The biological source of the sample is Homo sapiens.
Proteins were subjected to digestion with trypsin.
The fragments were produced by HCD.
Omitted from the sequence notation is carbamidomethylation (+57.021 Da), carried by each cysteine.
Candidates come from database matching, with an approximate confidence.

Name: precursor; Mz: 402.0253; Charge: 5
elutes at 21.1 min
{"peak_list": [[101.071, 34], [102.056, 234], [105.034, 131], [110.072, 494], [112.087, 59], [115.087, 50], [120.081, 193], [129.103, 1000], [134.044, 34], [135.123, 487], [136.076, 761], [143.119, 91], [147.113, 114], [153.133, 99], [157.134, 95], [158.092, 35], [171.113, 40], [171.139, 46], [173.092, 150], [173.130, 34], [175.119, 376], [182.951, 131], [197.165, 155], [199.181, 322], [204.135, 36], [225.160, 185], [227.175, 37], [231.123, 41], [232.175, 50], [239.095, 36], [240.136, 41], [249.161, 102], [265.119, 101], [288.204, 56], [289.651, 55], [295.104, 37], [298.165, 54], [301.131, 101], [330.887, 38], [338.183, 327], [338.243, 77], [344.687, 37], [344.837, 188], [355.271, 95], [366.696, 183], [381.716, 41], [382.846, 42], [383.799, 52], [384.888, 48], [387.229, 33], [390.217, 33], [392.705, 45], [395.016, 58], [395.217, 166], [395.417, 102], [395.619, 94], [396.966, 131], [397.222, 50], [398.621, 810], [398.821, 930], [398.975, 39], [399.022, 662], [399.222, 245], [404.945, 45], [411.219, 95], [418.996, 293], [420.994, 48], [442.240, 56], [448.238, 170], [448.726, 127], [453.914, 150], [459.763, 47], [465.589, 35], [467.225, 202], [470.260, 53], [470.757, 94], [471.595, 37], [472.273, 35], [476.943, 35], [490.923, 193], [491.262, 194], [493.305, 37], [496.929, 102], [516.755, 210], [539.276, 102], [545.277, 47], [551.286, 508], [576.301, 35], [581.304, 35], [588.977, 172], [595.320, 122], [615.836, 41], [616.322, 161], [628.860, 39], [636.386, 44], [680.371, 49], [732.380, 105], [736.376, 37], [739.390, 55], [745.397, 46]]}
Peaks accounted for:
175.12,y1 +R
338.18,y2 +Y
467.23,y3 +E
595.32,y4 +K
298.17,y4 2+
732.38,y5 +H
366.70,y5 2+
516.76,y7 2+ +HY
344.84,y7 3+
616.32,y9 2+ +AK
411.22,y9 3+
680.37,y10 2+ +K
453.91,y10 3+
496.93,y11 3+ +E
551.29,y12 3+ +Y
588.98,y13 3+ +I
355.27,b3 +KLI
158.09,y1-NH3
289.65,y4-NH3 2+
736.38,y11-NH3 2+
225.16,b2-NH3
338.24,b3-NH3
628.86,b10-H2O 2+
398.62,p-NH3 5+
102.06,immonium E
110.07,immonium H
112.09,immonium R-NH3
136.08,immonium Y
398.82,p-NH3 5+ M+1
399.02,p-NH3 5+ M+2
399.22,p-NH3 5+ M+3
Rank 1: KLIYEKAKHYHKEYR
Conf.: 0.99
Formula: C94H144N26O23
Matched intensity: 53%
Cleavages seen: 11 of 14
Organism: Homo sapiens